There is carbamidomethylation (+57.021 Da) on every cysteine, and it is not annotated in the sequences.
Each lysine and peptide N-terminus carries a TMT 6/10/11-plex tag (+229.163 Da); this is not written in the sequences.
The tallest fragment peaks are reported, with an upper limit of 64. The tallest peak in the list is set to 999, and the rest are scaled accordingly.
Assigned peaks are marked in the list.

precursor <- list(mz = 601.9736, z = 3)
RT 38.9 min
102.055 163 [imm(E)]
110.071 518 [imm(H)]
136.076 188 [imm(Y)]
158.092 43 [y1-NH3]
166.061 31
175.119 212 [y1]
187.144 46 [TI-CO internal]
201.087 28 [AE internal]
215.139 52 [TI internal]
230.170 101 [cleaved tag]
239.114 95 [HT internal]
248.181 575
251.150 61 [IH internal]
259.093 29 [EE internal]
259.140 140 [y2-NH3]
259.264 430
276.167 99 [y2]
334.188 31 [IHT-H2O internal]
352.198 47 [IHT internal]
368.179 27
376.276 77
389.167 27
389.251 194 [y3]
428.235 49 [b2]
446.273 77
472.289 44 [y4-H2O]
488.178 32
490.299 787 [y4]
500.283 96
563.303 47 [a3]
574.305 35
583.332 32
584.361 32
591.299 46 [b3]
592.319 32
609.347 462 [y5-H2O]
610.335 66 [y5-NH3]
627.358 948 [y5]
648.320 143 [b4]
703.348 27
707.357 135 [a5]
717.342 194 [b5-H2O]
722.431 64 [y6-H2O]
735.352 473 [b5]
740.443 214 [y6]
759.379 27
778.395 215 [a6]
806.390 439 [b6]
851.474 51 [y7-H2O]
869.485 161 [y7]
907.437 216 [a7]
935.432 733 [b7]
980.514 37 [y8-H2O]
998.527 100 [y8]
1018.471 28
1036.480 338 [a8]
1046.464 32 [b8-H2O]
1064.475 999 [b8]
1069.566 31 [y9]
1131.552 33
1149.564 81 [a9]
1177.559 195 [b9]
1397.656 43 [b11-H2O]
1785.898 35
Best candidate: Q[-17.0265]SYGSAEEIHTITR, 75%; else something else, 25%
Precursor neutral mass: 1802.899 Da

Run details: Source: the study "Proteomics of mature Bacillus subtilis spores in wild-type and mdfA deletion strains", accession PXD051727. The origin of the sample is Bacillus subtilis PY79. Recorded for this sample: strain: PY79; material: mature spores; extract: high pH reversed-phase peptide fraction; fraction: 2. Proteins were digested with trypsin. For these measurements the instrument was Orbitrap Fusion.